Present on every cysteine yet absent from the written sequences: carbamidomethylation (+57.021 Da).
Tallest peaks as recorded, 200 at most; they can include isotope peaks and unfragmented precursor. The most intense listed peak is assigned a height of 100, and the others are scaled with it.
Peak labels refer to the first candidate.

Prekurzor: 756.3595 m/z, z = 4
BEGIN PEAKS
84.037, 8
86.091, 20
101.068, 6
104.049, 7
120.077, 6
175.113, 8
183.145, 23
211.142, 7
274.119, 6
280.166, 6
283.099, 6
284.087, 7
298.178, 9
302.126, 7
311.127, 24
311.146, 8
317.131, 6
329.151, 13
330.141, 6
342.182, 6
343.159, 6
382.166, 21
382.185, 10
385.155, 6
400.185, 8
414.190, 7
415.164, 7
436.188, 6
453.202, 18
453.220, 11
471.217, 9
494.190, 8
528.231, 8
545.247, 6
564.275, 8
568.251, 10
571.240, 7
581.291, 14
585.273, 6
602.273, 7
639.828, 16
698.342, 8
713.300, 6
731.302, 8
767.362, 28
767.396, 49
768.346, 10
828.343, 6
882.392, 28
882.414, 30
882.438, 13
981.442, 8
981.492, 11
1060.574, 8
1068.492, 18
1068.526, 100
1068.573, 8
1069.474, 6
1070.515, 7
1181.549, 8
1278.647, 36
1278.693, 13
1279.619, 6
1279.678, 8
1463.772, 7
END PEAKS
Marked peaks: y_4+ (581.29); y_5+ (767.36); y_6+ (882.39); y_7+ (981.44); y_8+ (1068.49); y_10+ (1278.65); y_10++ (639.83); b_3+ (329.15); b_4+ (400.19); b_5+ (471.22); b_7+ (731.30); b_4-H2O+ (382.17); b_5-H2O+ (453.20); b_7-H2O+ (713.30); PIS-H2O internal (280.17); PIS internal (298.18)
Likeliest peptide: EAQAAMEGLNGQDLMGQPISVDWCFVR
ID confidence: 90%
Elemental formula: C129H200N36O42S3
Explained intensity: 30%
Protein: RNA-binding protein 8A (RBM8A, Q9Y5S9)
Taxon: Homo sapiens

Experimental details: Source species: Homo sapiens. Experimental condition: strain: 414C2 induced pluripotent stem cell line; material: cells. The proteins were cleaved with trypsin. The data come from TripleTOF 5600.